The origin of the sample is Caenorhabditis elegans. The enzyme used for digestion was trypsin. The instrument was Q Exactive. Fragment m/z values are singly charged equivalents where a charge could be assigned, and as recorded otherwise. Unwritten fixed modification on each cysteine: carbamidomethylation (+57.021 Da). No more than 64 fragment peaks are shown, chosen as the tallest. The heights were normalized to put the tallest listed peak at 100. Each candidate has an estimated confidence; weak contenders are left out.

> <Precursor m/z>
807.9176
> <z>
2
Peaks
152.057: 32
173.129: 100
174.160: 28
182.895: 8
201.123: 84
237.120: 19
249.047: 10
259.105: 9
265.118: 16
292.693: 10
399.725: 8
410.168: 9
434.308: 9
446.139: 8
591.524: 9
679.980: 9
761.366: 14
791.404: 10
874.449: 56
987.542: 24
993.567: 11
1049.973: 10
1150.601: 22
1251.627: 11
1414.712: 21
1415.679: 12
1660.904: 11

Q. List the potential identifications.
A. TVYTYILENEELK
Match probability: 99%

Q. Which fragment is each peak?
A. 761.366 (y6), 874.449 (y7), 987.542 (y8), 1150.601 (y9), 1251.627 (y10), 1414.712 (y11), 201.123 (b2), 173.129 (a2), 265.118 (internal YT)